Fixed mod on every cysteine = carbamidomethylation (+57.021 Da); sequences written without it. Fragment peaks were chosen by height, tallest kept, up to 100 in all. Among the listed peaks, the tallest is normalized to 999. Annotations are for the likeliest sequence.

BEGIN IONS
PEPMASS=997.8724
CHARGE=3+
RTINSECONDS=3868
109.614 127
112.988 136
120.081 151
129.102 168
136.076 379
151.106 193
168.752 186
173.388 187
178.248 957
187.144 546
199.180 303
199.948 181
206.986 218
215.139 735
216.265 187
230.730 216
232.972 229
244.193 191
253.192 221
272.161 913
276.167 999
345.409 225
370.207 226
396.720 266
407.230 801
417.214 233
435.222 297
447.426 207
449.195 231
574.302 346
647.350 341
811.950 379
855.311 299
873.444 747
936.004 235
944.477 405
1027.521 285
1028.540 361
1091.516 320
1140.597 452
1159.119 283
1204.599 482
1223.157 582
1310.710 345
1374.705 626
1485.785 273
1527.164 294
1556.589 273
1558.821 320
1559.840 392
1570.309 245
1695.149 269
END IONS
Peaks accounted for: 276.167 [y2 +TR], 647.350 [y6], 873.444 [y8 +PE], 944.477 [y9 +A], 1091.516 [y10 +M(ox)], 1204.599 [y11 +L], 1374.705 [y13 +GI], 1558.821 [y15 +AL], 936.004 [y19²⁺], 1028.540 [y22²⁺ +GGA], 215.139 [b2 +TL], 272.161 [b3 +G], 435.222 [b4 +Y], 1027.521 [y10-CH4SO], 1140.597 [y11-CH4SO], 1310.710 [y13-CH4SO], 417.214 [b4-H2O], 187.144 [a2], 407.230 [a4], 120.081 [imm(F)], 136.076 [imm(Y)]
Proposed peptides: {"TLGYIGAFLGGAIAGAALGILM(ox)APEKGADTR": "strong"}
Mods: oxidation on M22; Elemental formula: C134H219N35O40S; Intensity explained: 54%; Organism: Prevotella intermedia; Observed mass: 2990.595 Da

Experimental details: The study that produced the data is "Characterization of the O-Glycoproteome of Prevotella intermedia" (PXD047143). Species of origin: Prevotella intermedia ATCC 25611 = DSM 20706. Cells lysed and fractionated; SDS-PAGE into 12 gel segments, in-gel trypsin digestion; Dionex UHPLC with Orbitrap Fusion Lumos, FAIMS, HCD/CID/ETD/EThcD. Recorded for this sample: strain: ATCC 25611. Peptides were generated by digestion with trypsin. Mass spectrometer: Orbitrap Fusion Lumos.